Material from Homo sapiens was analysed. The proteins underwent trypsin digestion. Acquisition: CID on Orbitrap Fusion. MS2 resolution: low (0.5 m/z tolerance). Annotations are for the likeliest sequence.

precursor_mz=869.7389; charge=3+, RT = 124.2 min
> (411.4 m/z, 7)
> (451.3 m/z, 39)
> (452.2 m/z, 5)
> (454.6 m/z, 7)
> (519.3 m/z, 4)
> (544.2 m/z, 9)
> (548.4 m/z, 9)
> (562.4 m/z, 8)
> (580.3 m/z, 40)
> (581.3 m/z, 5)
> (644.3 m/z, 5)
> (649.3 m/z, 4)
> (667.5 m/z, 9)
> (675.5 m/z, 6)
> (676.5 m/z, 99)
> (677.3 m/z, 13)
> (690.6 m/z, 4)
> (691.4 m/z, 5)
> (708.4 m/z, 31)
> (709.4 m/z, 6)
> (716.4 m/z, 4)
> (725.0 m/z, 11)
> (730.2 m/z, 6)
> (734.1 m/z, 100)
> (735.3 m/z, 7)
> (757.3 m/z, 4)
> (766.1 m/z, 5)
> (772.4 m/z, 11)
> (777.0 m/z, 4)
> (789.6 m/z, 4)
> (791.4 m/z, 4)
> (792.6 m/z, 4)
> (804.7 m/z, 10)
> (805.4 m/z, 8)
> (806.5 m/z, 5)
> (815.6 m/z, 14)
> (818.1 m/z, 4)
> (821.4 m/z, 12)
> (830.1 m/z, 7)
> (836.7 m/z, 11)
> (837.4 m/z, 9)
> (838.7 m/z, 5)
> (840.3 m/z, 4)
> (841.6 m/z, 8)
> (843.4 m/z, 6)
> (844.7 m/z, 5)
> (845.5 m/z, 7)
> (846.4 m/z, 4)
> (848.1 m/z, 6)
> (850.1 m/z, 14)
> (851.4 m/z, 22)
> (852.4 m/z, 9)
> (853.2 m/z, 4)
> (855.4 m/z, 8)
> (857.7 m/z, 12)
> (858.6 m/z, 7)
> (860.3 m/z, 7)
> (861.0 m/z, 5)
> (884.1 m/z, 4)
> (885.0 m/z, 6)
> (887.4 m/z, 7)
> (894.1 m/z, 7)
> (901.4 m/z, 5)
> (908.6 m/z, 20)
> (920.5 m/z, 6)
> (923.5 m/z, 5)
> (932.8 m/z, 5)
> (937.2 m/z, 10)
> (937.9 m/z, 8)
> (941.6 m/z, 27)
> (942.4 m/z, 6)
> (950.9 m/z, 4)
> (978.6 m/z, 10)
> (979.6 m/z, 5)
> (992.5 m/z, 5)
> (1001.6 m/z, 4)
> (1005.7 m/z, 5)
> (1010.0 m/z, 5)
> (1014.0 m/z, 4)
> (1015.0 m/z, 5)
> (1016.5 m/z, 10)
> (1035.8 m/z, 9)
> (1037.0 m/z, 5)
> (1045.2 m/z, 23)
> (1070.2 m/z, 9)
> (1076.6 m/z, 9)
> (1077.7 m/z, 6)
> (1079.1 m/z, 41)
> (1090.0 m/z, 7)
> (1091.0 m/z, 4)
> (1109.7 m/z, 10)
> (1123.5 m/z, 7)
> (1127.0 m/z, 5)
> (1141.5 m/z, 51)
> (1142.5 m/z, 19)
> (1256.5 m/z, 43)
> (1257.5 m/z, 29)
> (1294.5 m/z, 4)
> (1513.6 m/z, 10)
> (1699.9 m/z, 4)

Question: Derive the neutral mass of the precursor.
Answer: Mass (neutral) 2606.195 Da, computed as (m/z − 1.00728) × 3.

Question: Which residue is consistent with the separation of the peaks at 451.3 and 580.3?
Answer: The spacing comes out at 129.0. That corresponds to glutamate (E), residue mass 129.0.

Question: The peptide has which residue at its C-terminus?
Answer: Lysine, symbol K.

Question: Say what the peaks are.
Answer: 451.3 y1; 452.2 y1 iso1; 519.3 b4; 580.3 y2; 581.3 y2 iso1; 676.5 y8^2+; 691.4 y3-NH3; 708.4 y3; 709.4 y3 iso1; 725.0 y9-H2O^2+; 734.1 y9^2+ or b6; 757.3 b12^2+; 815.6 y10^2+; 821.4 y4; 841.6 b13-H2O^2+; 908.6 y5; 937.2 y12^2+; 941.6 b15-H2O^2+; 978.6 b8; 979.6 b8 iso1; 1001.6 y13^2+; 1045.2 y14^2+; 1070.2 b17-H2O^2+; 1076.6 y6-H2O; 1077.7 y6-H2O iso1; 1079.1 b17^2+; 1109.7 y15^2+; 1123.5 b9-H2O; 1141.5 b9; 1142.5 b9 iso1; 1256.5 b10; 1257.5 b10 iso1; 1513.6 b12

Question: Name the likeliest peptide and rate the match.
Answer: EFLESQEDYDPC(+57.02)WSLQEK(+304.21)
Probability: 99%

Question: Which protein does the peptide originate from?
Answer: ADP-ribosylation factor GTPase-activating protein 1 (ARFGAP1, Q8N6T3), residues 85 to 102.

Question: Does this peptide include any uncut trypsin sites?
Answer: Missed sites: 0.

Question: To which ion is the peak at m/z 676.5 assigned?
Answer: The signal at m/z 676.5 corresponds to y8^2+, namely the last 8 residues (PCWSLQEK), charge 2+.